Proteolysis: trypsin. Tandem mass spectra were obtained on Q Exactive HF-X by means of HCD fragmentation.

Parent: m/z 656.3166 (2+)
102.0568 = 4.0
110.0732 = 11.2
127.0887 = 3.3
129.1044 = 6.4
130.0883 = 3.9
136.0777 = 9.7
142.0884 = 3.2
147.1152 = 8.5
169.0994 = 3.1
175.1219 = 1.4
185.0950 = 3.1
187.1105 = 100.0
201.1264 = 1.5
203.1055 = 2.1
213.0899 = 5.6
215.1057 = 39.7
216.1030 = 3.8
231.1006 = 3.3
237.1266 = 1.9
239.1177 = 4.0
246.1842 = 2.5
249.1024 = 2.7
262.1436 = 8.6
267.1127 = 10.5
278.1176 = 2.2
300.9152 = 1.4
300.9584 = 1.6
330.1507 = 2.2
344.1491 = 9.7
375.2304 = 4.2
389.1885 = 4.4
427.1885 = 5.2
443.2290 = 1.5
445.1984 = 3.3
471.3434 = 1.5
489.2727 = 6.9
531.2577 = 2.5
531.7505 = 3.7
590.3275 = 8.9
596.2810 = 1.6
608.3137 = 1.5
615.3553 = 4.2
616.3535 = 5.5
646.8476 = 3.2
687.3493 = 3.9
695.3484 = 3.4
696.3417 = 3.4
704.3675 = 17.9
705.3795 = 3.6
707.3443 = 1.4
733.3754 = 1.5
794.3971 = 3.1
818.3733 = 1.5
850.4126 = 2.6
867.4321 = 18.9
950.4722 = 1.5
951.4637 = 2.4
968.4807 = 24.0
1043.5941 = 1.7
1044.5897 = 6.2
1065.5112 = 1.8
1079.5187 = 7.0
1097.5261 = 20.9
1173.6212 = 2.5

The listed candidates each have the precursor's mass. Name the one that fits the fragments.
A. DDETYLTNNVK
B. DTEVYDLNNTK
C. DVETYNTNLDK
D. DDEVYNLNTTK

Candidate C: DVETYNTNLDK.

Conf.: firm
Explained peaks: {"a2": 187.1105, "b2": 215.1057, "y8": 968.4807, "y9": 1097.5261, "y7": 867.4321, "y6": 704.3675, "b3": 344.1491, "imm(Y)": 136.0777, "y5": 590.3275, "y2": 262.1436, "y1": 147.1152, "y9-H2O": 1079.5187, "y4": 489.2727, "y1-H2O": 129.1044, "internal-ET-H2O": 213.0899, "b4-H2O": 427.1885, "y3": 375.2304, "imm(E)": 102.0568, "y1-NH3": 130.0883, "internal-NT": 216.1030, "internal-ET": 231.1006, "b4": 445.1984, "y7-NH3": 850.4126, "y8-NH3": 951.4637, "internal-YN": 278.1176, "internal-ET-CO": 203.1055, "y8-H2O": 950.4722, "internal-NTNL": 443.2290}